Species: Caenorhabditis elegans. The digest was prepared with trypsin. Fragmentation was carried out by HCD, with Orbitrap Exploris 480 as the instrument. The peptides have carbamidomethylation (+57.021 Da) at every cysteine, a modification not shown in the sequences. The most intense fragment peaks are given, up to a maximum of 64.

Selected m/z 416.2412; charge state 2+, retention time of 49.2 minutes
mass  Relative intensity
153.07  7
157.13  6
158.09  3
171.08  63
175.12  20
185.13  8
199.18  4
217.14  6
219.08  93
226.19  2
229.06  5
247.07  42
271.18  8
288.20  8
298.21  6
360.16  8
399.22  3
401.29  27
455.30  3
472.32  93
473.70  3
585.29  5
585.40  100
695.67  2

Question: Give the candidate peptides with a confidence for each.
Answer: DMLAILR (very strong)

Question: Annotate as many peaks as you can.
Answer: 175.12: y1 | 288.20: y2 | 401.29: y3 | 472.32: y4 | 585.40: y5 | 247.07: b2 | 360.16: b3 | 158.09: y1-17 | 271.18: y2-17 | 455.30: y4-17 | 229.06: b2-18 | 219.08: a2 | 157.13: LA-28 internal | 185.13: LA internal | 298.21: LAI internal

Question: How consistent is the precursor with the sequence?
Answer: Calc. m/z 416.2415, error -0.7 ppm.

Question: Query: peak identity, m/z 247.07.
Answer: You are looking at b2 at m/z 247.07, which corresponds to the first 2 residues (DM), charge 1+.

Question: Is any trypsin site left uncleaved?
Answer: No missed sites.